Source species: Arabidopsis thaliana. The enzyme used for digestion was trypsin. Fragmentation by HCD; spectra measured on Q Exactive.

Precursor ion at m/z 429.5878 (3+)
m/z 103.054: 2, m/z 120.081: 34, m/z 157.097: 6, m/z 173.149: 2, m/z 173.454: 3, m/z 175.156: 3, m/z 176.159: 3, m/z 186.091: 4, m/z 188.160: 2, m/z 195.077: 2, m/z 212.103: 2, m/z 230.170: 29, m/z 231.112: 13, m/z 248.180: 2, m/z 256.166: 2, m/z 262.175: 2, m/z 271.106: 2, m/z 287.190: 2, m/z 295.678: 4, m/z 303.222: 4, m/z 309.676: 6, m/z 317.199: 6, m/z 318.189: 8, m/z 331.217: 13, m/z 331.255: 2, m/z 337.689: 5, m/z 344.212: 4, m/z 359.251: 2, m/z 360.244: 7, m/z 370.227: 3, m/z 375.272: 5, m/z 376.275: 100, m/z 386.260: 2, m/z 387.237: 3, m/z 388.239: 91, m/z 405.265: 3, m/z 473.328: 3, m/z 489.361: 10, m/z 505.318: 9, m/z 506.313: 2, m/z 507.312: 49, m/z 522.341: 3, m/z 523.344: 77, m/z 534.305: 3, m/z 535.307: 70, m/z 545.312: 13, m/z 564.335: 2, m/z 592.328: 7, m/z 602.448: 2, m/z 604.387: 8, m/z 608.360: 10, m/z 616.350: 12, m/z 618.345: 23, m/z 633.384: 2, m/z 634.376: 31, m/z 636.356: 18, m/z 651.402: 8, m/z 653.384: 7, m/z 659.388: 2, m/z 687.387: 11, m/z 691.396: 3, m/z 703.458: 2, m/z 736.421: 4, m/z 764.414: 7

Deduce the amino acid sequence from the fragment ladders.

A neutral mass of 1285.742 Da follows from the precursor at m/z 429.5878 with charge 3+.

y series read C-terminus first; origin at water plus a proton (19.018):
y1 376.275: +357.257 = K(+229.16)
y2 523.344: +147.069 = F
y3 651.402: +128.058 = Q
Going from the last y ion to the whole peptide (MH+): 635.35 = an unread stretch

Stepping through the b ions from the N-terminus, beginning from a proton (1.007):
b1 331.217: +330.210 = T with the terminal +229.16
b2 388.239: +57.022 = G
b3 535.307: +147.068 = F
b4 636.356: +101.049 = T
b5 764.414: +128.058 = Q
Subtract the last b ion from the whole peptide (MH+, less water): 504.32 = a gap (could be F + K(+229.16), in either order)

Answer: the peptide is [TMT6plex]-TGFTQFK[TMT6plex], with calculated mass 1285.744 Da.

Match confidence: very strong
Fragment ions: 376.28 = y1 | 523.34 = y2 | 262.18 = y2²⁺ | 651.40 = y3 | 331.22 = b1 | 388.24 = b2 | 535.31 = b3 | 636.36 = b4 | 764.41 = b5 | 359.25 = y1-NH3 | 506.31 = y2-NH3 | 634.38 = y3-NH3 | 370.23 = b2-H2O | 618.35 = b4-H2O | 303.22 = a1 | 360.24 = a2 | 507.31 = a3 | 608.36 = a4 | 736.42 = a5 | 120.08 = Imm-F | 230.17 = whole tag